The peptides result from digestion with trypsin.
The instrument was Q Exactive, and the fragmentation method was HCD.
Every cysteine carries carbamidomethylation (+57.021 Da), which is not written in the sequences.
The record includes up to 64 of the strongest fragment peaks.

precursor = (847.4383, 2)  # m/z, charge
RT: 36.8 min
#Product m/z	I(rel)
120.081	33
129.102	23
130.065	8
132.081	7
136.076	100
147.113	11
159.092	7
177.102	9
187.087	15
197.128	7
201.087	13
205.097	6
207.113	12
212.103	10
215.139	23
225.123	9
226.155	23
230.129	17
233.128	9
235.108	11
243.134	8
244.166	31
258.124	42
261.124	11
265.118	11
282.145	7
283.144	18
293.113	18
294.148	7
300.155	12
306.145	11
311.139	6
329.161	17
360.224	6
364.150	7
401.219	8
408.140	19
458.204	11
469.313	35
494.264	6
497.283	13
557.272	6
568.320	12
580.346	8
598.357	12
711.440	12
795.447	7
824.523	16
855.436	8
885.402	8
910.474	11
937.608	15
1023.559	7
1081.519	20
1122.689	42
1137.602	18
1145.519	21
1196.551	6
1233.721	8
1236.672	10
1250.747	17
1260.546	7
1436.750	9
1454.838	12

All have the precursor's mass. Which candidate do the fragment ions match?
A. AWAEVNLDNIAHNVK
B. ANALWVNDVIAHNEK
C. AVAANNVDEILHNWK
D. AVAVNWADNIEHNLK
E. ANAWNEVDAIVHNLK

A; AWAEVNLDNIAHNVK.

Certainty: confident, 99%
Peaks accounted for:
y1	147.113
y3	360.224
y4	497.283
y5	568.320
y7	795.447
y8	910.474
y9	1023.559
y10	1137.602
y11	1236.672
y13	1436.750
b2	258.124
b3	329.161
b4	458.204
b5	557.272
y1-H2O	129.102
a2	230.129
int. AEV-H2O	282.145
int. AEV	300.155
imm W	159.092
Likely co-fragmented peptide: AAYEDPYFEDSLM[Oxidation]K/2 at m/z 847.87, with y2 294.148, b3 306.145, y4 494.264, y7 885.402, y9 1145.519, y10 1260.546